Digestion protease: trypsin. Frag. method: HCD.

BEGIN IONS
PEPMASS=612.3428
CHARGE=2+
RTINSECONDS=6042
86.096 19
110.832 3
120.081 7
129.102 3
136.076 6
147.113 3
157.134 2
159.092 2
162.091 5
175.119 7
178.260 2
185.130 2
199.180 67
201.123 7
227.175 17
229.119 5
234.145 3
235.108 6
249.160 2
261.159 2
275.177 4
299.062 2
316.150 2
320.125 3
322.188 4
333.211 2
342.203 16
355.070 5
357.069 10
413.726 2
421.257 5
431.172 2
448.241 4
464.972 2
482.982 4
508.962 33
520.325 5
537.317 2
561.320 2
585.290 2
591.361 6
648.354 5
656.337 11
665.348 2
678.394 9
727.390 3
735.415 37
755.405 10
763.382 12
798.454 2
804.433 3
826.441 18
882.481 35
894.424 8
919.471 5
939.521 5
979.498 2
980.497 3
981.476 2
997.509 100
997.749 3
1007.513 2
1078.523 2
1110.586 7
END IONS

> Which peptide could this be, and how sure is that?
  LIDFGSAVVFR (near certain)

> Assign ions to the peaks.
y1 175.119, y2 322.188, y3 421.257, y4 520.325, y5 591.361, y6 678.394, y7 735.415, y8 882.481, y9 997.509, y10 1110.586, b2 227.175, b3 342.203, y9-H2O 979.498, a2 199.180, ID-CO internal 201.123, ID internal 229.119, DFG internal 320.125, imm L/I 86.096, imm F 120.081, y9-H2O isotope 980.497
Another precursor seems to contribute: GRLEEAVALMDSIDVSK (3+, m/z 611.65): y1 147.113, y2 234.145, y3 333.211, y4 448.241, y5 561.320, y6 648.354, b6 656.337, b7 755.405, y7 763.382, b8 826.441, y8 894.424, b9 939.521, y9 1007.513